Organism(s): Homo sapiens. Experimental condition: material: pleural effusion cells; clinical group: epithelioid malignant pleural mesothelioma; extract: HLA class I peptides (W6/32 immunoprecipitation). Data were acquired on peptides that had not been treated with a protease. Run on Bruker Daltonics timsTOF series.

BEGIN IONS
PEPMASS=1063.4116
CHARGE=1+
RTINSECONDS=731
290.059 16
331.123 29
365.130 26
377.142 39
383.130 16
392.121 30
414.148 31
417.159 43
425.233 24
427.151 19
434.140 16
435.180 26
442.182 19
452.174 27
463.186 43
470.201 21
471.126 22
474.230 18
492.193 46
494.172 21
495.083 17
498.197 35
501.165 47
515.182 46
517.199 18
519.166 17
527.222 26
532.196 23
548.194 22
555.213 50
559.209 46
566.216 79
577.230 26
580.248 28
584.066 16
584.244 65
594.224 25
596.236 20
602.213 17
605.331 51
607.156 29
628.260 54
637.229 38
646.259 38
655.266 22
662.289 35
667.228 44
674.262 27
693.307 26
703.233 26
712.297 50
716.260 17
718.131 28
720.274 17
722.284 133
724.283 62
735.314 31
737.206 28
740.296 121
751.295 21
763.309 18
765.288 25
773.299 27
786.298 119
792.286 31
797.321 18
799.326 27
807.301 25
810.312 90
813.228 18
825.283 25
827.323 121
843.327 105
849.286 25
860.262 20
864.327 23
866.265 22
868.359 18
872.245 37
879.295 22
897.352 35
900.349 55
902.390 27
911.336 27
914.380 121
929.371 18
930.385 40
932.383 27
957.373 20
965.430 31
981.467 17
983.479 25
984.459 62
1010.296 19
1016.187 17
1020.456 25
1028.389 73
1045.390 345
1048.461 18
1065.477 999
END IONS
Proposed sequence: YGGGYGGQSSM (confident, 99%)
Chemical formula: C44H62N12O17S | Precursor mass error: -3.1 ppm | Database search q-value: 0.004 | Residues whose order the peaks leave open: G4-Y5
Matched peaks:
* 452.174 = y4
* 470.201 = a5
* 498.197 = b5
* 527.222 = a6
* 548.194 = y6-H2O
* 555.213 = b6
* 566.216 = y6
* 594.224 = b7-H2O
* 712.297 = a8
* 722.284 = b8-H2O
* 740.296 = b8
* 786.298 = y8
* 799.326 = a9
* 810.312 = b9-NH3
* 827.323 = b9
* 843.327 = y9
* 897.352 = b10-NH3
* 900.349 = y10
* 914.380 = b10
* 1045.390 = precursor-H2O